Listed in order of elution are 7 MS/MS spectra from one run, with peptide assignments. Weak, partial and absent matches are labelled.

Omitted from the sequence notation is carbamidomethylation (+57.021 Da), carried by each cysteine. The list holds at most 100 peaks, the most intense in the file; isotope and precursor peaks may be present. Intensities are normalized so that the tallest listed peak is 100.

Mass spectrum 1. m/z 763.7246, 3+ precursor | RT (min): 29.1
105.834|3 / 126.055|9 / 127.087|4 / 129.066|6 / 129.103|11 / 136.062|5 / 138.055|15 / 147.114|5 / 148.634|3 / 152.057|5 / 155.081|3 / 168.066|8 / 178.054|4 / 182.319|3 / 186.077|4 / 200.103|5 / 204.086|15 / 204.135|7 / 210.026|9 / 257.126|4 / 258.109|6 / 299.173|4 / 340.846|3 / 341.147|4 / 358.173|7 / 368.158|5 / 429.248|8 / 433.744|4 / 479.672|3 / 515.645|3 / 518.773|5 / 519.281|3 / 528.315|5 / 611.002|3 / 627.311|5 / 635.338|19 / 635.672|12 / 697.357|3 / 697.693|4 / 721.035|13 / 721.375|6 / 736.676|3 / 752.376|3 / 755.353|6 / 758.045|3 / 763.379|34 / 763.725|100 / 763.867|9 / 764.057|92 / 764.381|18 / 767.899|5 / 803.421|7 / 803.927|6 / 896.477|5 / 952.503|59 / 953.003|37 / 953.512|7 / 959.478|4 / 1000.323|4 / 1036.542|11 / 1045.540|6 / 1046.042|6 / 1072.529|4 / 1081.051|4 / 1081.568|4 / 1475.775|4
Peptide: GAAGEP[Oxidation]GKAGERGVP[Oxidation]GPP[Oxidation]GAVGPAGK (favoured)
Assignments:
m/z 147.114: y1+
m/z 204.135: y2+
m/z 429.248: y5+
m/z 528.315: y6+
m/z 433.744: y10++
m/z 1036.542: y12+
m/z 518.773: y12++
m/z 767.899: y17++
m/z 803.421: y18++
m/z 952.503: y21++
m/z 1045.540: y23++
m/z 697.357: y23+++
m/z 1081.051: y24++
m/z 721.035: y24+++
m/z 129.066: b2+
m/z 200.103: b3+
m/z 257.126: b4+
m/z 627.311: b14++
m/z 959.478: b22++
m/z 129.103: y1-H2O+
m/z 1072.529: y24-NH3++
m/z 368.158: b5-H2O+
m/z 752.376: b17-NH3++
m/z 758.045: parent-NH3+++
m/z 763.725: parent+++
m/z 127.087: internal GP-CO
m/z 155.081: internal GP
m/z 258.109: internal AGE
m/z 299.173: internal P[Oxidation]GK
m/z 697.693: y23+++ isotope
m/z 721.375: y24+++ isotope
m/z 764.057: parent+++ isotope
m/z 803.927: y18++ isotope
m/z 953.003: y21++ isotope
m/z 953.512: y21++ 2nd isotope
m/z 1046.042: y23++ isotope

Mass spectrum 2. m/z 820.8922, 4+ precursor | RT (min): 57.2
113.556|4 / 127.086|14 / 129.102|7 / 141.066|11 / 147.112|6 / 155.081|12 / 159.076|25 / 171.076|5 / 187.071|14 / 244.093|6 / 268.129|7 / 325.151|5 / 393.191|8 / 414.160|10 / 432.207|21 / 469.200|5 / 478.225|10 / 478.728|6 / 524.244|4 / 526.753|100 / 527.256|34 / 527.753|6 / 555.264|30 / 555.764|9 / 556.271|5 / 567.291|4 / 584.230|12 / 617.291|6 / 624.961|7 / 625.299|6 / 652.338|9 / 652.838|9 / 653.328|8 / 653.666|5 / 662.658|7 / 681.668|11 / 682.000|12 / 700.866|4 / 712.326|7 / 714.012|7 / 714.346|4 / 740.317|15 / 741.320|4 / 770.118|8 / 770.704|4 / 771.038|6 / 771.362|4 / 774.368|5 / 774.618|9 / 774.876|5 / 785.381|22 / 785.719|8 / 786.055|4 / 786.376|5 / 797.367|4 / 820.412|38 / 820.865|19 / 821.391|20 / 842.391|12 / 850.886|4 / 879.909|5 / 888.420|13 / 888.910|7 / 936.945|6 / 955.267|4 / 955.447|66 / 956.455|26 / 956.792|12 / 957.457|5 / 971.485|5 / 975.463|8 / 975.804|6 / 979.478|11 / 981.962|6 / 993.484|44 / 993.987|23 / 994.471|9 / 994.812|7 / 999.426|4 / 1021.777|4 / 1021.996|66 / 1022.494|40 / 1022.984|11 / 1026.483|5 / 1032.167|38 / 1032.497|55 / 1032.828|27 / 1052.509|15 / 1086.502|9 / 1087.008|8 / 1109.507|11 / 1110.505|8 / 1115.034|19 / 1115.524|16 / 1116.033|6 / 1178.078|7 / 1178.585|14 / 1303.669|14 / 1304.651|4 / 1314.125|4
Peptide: GEP[Oxidation]GGP[Oxidation]GADGVP[Oxidation]GKDGPRGPTGPIGPP[Oxidation]GPAGQP[Oxidation]GDK (outside chance)
Assignments:
m/z 147.112: y1+
m/z 432.207: y4+
m/z 617.291: y6+
m/z 785.381: y8+
m/z 393.191: y8++
m/z 842.391: y9+
m/z 955.447: y10+
m/z 478.225: y10++
m/z 1052.509: y11+
m/z 526.753: y11++
m/z 1109.507: y12+
m/z 555.264: y12++
m/z 971.485: y21++
m/z 1178.078: y25++
m/z 975.463: y32+++
m/z 994.471: y33+++
m/z 1032.167: y34+++
m/z 774.368: y34++++
m/z 187.071: b2+
m/z 414.160: b5+
m/z 584.230: b7+
m/z 1086.502: b24++
m/z 1115.034: b25++
m/z 129.102: y1-H2O+
m/z 1304.651: y28-H2O++
m/z 159.076: a2+
m/z 127.086: internal GP-CO
m/z 155.081: internal GP
m/z 171.076: internal P[Oxidation]G
m/z 244.093: internal GAD
m/z 268.129: internal GPP[Oxidation]
m/z 325.151: internal GPP[Oxidation]G
m/z 469.200: internal P[Oxidation]GGP[Oxidation]GA
m/z 524.244: internal P[Oxidation]GPAGQ
m/z 478.728: y10++ isotope
m/z 527.256: y11++ isotope
m/z 527.753: y11++ 2nd isotope
m/z 555.764: y12++ isotope
m/z 556.271: y12++ 2nd isotope
m/z 774.618: y34++++ isotope
m/z 956.455: y10+ isotope
m/z 957.457: y10+ 2nd isotope
m/z 975.804: y32+++ isotope
m/z 994.812: y33+++ isotope
m/z 1032.497: y34+++ isotope
m/z 1032.828: y34+++ 2nd isotope
m/z 1087.008: b24++ isotope
m/z 1110.505: y12+ isotope
m/z 1178.585: y25++ isotope

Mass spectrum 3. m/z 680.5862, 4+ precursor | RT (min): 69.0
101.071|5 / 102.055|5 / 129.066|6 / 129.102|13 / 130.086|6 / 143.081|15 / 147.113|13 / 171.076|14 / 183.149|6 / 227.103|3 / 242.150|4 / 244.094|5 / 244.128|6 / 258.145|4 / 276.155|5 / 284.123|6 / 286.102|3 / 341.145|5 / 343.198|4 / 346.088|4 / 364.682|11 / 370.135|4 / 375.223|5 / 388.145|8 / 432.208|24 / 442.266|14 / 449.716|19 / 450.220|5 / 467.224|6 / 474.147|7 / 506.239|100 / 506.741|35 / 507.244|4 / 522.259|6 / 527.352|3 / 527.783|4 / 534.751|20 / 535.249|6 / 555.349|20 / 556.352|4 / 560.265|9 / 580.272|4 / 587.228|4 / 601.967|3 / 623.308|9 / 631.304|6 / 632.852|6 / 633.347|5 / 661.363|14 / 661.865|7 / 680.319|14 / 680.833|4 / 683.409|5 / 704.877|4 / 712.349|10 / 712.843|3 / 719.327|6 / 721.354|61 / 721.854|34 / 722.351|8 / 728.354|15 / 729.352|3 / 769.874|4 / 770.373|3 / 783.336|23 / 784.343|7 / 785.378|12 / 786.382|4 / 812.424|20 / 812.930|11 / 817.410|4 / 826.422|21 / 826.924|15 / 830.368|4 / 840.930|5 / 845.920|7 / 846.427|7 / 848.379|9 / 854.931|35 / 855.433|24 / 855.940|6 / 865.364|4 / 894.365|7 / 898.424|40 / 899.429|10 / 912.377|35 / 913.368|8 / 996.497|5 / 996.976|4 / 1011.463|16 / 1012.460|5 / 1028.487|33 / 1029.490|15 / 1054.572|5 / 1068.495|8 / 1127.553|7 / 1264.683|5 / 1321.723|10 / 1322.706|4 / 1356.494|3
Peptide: GADGSP[Oxidation]GKDGVRGLTGPIGP[Oxidation]P[Oxidation]GPAGAP[Oxidation]GDK (favoured)
Assignments:
m/z 147.113: y1+
m/z 432.208: y4+
m/z 560.265: y6+
m/z 631.304: y7+
m/z 728.354: y8+
m/z 364.682: y8++
m/z 785.378: y9+
m/z 898.424: y10+
m/z 449.716: y10++
m/z 1011.463: y11+
m/z 506.239: y11++
m/z 1068.495: y12+
m/z 534.751: y12++
m/z 129.066: b2+
m/z 244.094: b3+
m/z 388.145: b5+
m/z 721.354: b16++
m/z 769.874: b17++
m/z 826.422: b18++
m/z 854.931: b19++
m/z 996.497: b22++
m/z 129.102: y1-H2O+
m/z 130.086: y1-NH3+
m/z 244.128: y2-H2O+
m/z 370.135: b5-H2O+
m/z 712.349: b16-H2O++
m/z 817.410: b18-H2O++
m/z 845.920: b19-H2O++
m/z 101.071: a2+
m/z 143.081: internal P[Oxidation]G-CO
m/z 171.076: internal P[Oxidation]G
m/z 227.103: internal P[Oxidation]P[Oxidation]
m/z 284.123: internal GP[Oxidation]P[Oxidation]
m/z 286.102: internal P[Oxidation]GD
m/z 341.145: internal GP[Oxidation]P[Oxidation]G
m/z 467.224: internal P[Oxidation]GPAGA
m/z 450.220: y10++ isotope
m/z 506.741: y11++ isotope
m/z 507.244: y11++ 2nd isotope
m/z 535.249: y12++ isotope
m/z 721.854: b16++ isotope
m/z 722.351: b16++ 2nd isotope
m/z 729.352: y8+ isotope
m/z 770.373: b17++ isotope
m/z 786.382: y9+ isotope
m/z 826.924: b18++ isotope
m/z 846.427: b19-H2O++ isotope
m/z 855.433: b19++ isotope
m/z 855.940: b19++ 2nd isotope
m/z 899.429: y10+ isotope
m/z 1012.460: y11+ isotope

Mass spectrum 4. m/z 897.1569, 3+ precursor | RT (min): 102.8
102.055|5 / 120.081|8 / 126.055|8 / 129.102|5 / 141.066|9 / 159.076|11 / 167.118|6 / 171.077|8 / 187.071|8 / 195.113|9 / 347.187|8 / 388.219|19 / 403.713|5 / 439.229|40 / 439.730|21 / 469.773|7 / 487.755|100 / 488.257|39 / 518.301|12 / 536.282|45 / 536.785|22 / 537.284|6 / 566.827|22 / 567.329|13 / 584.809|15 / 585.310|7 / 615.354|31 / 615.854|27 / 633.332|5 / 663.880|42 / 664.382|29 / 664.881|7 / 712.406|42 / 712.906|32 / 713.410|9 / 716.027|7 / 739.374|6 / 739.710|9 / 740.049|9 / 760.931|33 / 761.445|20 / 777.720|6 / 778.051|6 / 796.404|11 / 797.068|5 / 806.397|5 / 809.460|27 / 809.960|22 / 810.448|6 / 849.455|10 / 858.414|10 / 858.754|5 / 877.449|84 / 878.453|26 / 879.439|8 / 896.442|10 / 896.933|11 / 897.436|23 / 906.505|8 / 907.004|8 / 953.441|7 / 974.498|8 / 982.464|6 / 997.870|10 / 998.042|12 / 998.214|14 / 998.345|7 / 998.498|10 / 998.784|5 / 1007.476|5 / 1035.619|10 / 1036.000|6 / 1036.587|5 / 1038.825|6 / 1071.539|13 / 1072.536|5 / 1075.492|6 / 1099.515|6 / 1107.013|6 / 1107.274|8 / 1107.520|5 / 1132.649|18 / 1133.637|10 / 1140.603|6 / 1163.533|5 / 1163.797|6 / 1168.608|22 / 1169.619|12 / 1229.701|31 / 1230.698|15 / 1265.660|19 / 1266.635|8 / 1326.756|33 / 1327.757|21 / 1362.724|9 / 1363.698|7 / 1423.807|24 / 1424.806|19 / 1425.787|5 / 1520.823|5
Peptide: no peptide assigned

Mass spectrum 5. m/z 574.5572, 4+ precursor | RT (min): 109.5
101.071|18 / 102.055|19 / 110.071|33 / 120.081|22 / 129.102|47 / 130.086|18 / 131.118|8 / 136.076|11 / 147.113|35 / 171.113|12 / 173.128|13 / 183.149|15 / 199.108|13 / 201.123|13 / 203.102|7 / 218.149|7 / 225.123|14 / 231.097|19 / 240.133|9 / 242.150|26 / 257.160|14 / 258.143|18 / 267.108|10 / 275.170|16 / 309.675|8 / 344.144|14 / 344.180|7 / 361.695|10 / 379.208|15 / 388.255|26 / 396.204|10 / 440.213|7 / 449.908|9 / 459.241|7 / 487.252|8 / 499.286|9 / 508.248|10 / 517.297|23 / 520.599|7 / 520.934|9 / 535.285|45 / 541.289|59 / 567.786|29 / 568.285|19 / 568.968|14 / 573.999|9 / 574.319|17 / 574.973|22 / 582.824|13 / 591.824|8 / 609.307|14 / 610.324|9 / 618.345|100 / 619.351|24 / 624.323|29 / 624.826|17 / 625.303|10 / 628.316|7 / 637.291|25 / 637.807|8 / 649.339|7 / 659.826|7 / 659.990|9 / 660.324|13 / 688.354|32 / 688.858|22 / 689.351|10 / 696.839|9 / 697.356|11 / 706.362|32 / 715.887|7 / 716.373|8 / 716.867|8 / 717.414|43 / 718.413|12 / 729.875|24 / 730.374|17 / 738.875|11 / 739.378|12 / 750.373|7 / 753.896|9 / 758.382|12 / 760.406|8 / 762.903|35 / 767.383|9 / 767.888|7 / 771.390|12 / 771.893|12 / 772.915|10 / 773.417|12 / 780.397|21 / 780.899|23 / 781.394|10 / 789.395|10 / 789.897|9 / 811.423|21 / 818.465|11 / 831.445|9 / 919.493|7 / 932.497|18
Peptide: IQHEELNNRIQTTVTELQK at M+1 (secure)
Modified residues: none
Elemental formula: C97H164N30O34
Explained intensity: 59%
Protein match: Early endosome antigen 1 (EEA1, Q15075)
Species: Homo sapiens
Assignments:
m/z 147.113: y1+
m/z 275.170: y2+
m/z 388.255: y3+
m/z 517.297: y4+
m/z 618.345: y5+
m/z 309.675: y5++
m/z 717.414: y6+
m/z 818.465: y7+
m/z 919.493: y8+
m/z 715.887: y12++
m/z 772.915: y13++
m/z 242.150: b2+
m/z 379.208: b3+
m/z 508.248: b4+
m/z 637.291: b5+
m/z 750.373: b6+
m/z 567.786: b9++
m/z 624.323: b10++
m/z 688.354: b11++
m/z 459.241: b11+++
m/z 738.875: b12++
m/z 789.395: b13++
m/z 129.102: y1-H2O+
m/z 130.086: y1-NH3+
m/z 257.160: y2-H2O+
m/z 258.143: y2-NH3+
m/z 499.286: y4-H2O+
m/z 225.123: b2-NH3+
m/z 729.875: b12-H2O++
m/z 780.397: b13-H2O++
m/z 780.899: b13-NH3++
m/z 173.128: internal TV-CO
m/z 201.123: internal TV
m/z 203.102: internal TT
m/z 231.097: internal TE
m/z 267.108: internal HE
m/z 344.180: internal TEL
m/z 101.071: Q immonium
m/z 102.055: E immonium
m/z 110.071: H immonium
m/z 568.285: b9++ isotope
m/z 619.351: y5+ isotope
m/z 624.826: b10++ isotope
m/z 688.858: b11++ isotope
m/z 718.413: y6+ isotope
m/z 730.374: b12-H2O++ isotope
m/z 739.378: b12++ isotope
m/z 773.417: y13++ isotope
m/z 781.394: b13-NH3++ isotope
m/z 789.897: b13++ isotope

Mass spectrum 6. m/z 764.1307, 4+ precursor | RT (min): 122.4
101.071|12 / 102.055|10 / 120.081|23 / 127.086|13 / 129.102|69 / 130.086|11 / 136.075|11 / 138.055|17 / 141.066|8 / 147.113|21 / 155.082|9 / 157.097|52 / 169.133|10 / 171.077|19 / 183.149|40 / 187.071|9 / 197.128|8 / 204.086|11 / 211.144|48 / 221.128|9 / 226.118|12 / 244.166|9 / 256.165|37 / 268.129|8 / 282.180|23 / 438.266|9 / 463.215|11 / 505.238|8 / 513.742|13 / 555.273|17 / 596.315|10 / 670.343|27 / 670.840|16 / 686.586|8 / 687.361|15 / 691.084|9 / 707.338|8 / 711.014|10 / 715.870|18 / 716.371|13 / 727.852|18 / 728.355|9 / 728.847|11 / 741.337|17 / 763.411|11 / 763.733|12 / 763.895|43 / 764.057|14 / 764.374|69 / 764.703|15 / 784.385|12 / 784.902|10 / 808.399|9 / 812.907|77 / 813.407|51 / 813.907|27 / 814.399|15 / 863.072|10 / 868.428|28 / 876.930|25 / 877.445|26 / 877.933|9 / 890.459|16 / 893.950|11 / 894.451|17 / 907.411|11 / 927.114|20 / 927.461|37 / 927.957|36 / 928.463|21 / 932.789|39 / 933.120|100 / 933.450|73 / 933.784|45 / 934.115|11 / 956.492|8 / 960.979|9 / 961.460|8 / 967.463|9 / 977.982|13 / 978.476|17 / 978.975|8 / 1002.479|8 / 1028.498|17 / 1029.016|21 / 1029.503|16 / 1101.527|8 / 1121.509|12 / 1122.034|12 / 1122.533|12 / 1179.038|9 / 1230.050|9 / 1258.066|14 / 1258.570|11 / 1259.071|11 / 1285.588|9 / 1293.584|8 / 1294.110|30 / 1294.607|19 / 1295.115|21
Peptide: GVVPLAGTDGETTTQGLDGLSERCAQYKK at M+2 (secure)
Modified residues: only the fixed ones
Elemental formula: C128H211N37O47S
Explained intensity: 51%
Protein match: Fructose-bisphosphate aldolase C (ALDOC, P09972)
Species: Homo sapiens
Assignments:
m/z 147.113: y1+
m/z 438.266: y3+
m/z 670.343: y11++
m/z 727.852: y12++
m/z 784.385: y13++
m/z 812.907: y14++
m/z 876.930: y15++
m/z 927.461: y16++
m/z 977.982: y17++
m/z 1028.498: y18++
m/z 1179.038: y21++
m/z 1258.066: y23++
m/z 1293.584: y24++
m/z 932.789: y26+++
m/z 157.097: b2+
m/z 256.165: b3+
m/z 130.086: y1-NH3+
m/z 868.428: y15-NH3++
m/z 978.476: b11-H2O+
m/z 129.102: a2+
m/z 282.180: internal PLA
m/z 555.273: internal PLAGTD
m/z 101.071: Q immonium
m/z 102.055: E immonium
m/z 136.075: Y immonium
m/z 670.840: y11++ isotope
m/z 728.355: y12++ isotope
m/z 813.407: y14++ isotope
m/z 813.907: y14++ 2nd isotope
m/z 927.957: y16++ isotope
m/z 928.463: y16++ 2nd isotope
m/z 933.120: y26+++ isotope
m/z 933.450: y26+++ 2nd isotope
m/z 933.784: y26+++ 3rd isotope
m/z 1258.570: y23++ isotope
m/z 1259.071: y23++ 2nd isotope

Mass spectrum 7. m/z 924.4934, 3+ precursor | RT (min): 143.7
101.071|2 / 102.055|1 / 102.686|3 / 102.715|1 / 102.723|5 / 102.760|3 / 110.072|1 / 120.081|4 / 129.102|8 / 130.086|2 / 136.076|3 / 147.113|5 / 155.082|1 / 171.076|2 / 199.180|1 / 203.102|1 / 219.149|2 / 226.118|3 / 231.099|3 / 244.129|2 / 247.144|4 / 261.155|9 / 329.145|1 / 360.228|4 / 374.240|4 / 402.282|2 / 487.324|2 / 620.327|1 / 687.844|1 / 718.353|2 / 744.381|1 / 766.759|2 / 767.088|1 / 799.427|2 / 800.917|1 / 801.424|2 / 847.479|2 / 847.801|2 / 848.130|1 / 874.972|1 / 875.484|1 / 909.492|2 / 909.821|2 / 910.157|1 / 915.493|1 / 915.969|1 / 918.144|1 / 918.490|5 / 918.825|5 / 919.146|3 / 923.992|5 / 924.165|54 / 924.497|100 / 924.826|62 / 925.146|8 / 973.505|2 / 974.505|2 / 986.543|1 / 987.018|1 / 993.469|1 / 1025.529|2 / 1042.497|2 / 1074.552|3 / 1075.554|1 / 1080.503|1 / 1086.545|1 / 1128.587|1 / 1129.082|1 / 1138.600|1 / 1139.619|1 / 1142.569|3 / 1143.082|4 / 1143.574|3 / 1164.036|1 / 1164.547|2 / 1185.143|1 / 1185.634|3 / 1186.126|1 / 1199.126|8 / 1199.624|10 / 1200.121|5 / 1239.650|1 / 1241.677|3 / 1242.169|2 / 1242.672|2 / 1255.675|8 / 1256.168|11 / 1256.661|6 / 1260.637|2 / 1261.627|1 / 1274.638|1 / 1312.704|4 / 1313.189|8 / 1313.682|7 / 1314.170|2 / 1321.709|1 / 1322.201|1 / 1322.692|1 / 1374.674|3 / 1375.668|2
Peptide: TELEARVPELTTCQELGRSLLLNK at M+1 (secure)
Modified residues: only the fixed ones
Elemental formula: C118H204N34O40S
Explained intensity: 68%
Protein match: Spectrin beta chain, non-erythrocytic 4 (SPTBN4, Q9H254)
Species: Homo sapiens
Assignments:
m/z 147.113: y1+
m/z 261.155: y2+
m/z 374.240: y3+
m/z 487.324: y4+
m/z 986.543: y17++
m/z 231.099: b2+
m/z 799.427: b7+
m/z 1025.529: b9+
m/z 1138.600: b10+
m/z 1239.650: b11+
m/z 620.327: b11++
m/z 1142.569: b20++
m/z 1199.126: b21++
m/z 1255.675: b22++
m/z 1312.704: b23++
m/z 129.102: y1-H2O+
m/z 130.086: y1-NH3+
m/z 244.129: y2-NH3+
m/z 203.102: a2+
m/z 918.144: parent-H2O+++
m/z 918.490: parent-NH3+++
m/z 924.165: parent+++
m/z 101.071: Q immonium
m/z 102.055: E immonium
m/z 918.825: parent-NH3+++ isotope
m/z 924.497: parent+++ isotope
m/z 924.826: parent+++ 2nd isotope
m/z 1199.624: b21++ isotope
m/z 1200.121: b21++ 2nd isotope
m/z 1256.168: b22++ isotope
m/z 1256.661: b22++ 2nd isotope

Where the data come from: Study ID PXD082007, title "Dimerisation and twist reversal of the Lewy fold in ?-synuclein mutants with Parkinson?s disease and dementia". Source species: Homo sapiens. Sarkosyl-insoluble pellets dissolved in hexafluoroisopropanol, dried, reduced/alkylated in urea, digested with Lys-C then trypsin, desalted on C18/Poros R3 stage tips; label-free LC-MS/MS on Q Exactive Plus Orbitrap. Experimental condition: material: brain; extract: sarkosyl-insoluble fraction; method: label-free LC-MS/MS, Q Exactive Plus. The digestion used trypsin. Ions fragmented via HCD.